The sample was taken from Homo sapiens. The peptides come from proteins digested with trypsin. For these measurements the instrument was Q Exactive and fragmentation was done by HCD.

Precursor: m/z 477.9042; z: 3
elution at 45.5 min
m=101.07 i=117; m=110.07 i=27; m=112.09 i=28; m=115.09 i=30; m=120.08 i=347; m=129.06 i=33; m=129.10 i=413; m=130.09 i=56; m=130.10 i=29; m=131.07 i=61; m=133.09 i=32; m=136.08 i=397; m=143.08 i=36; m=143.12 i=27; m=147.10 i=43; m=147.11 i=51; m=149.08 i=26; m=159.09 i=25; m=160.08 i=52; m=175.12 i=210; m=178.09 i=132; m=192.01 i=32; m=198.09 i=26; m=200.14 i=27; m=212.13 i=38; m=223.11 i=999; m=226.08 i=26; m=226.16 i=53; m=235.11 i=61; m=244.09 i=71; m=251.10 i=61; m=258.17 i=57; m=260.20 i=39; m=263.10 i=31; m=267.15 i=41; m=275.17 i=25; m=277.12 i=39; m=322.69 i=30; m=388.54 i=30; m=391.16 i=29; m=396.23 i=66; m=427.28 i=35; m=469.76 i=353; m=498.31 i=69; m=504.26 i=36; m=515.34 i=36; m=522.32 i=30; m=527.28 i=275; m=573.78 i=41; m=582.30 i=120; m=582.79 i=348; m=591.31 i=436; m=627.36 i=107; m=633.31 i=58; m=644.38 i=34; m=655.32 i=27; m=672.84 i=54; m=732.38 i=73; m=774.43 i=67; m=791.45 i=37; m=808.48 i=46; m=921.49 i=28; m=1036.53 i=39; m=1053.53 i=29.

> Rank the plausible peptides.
{"SYQDFFEAIRR": 0.99}

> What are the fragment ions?
101.07 [Imm-Q] | 112.09 [Imm-R-17] | 120.08 [Imm-F] | 136.08 [Imm-Y] | 175.12 [y1] | 223.11 [a2] | 235.11 [int(DF-28)] | 244.09 [int(QD)] | 251.10 [b2] | 258.17 [y4(2+)] | 263.10 [int(DF)] | 277.12 [int(FE)] | 322.69 [y5(2+)] | 391.16 [int(QDF)] | 396.23 [y6(2+)] | 427.28 [y3-17] | 469.76 [y7(2+)] | 498.31 [y4-17] | 515.34 [y4] | 527.28 [y8(2+)] | 582.30 [y9-18(2+)] | 582.79 [y9-17(2+)] | 591.31 [y9(2+)] | 627.36 [y5-17] | 644.38 [y5] | 672.84 [y10(2+)] | 774.43 [y6-17] | 791.45 [y6] | 921.49 [y7-17] | 1036.53 [y8-17]

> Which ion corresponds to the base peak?
The signal at m/z 223.11 corresponds to a2, namely the first 2 residues (SY), charge 1+, minus CO.

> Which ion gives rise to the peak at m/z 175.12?
The signal at m/z 175.12 corresponds to y1, namely the last residue (R), charge 1+.

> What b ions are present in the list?
b2.